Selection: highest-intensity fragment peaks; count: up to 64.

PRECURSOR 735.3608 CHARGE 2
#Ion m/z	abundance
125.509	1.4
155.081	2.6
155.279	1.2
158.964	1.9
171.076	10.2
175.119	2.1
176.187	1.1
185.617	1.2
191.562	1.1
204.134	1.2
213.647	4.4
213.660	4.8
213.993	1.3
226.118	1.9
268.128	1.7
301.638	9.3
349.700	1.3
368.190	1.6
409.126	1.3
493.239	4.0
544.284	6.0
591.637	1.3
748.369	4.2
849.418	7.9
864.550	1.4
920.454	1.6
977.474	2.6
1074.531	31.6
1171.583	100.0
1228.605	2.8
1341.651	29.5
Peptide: GAP[Oxidation]GPPGATGFP[Oxidation]GAAGR
Certainty: leaning
Neutral mass: 1468.707 Da
Annotation:
155.081,int GP
171.076,int P[Oxidation]G
175.119,y1
226.118,int PGA
268.128,int P[Oxidation]GP
493.239,b6
544.284,y6
748.369,y8
849.418,y9
920.454,y10
977.474,y11
1074.531,y12
1171.583,y13
1228.605,y14
1341.651,y15

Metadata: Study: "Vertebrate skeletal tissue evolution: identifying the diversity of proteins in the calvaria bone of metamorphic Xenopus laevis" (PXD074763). The origin of the sample is Xenopus laevis. Stage NF60 calvaria cleaned with collagenase/trypsin and dried, chondroitinase-treated, then extracted sequentially with 4 M guanidine (E1) and 0.5 M EDTA (E2). SP3 cleanup and trypsin digestion, reversed-phase nanoLC on UltiMate 3000 with Q Exactive HF-X, HCD. Experimental condition: material: calvaria bone (frontoparietal); time: stage NF60 (metamorphic tadpole). Proteolysis was carried out with trypsin. Instrument of acquisition: Q Exactive HF-X. These are deconvoluted peaks, so an ion of higher charge, the precursor included, can appear at its 1+ m/z.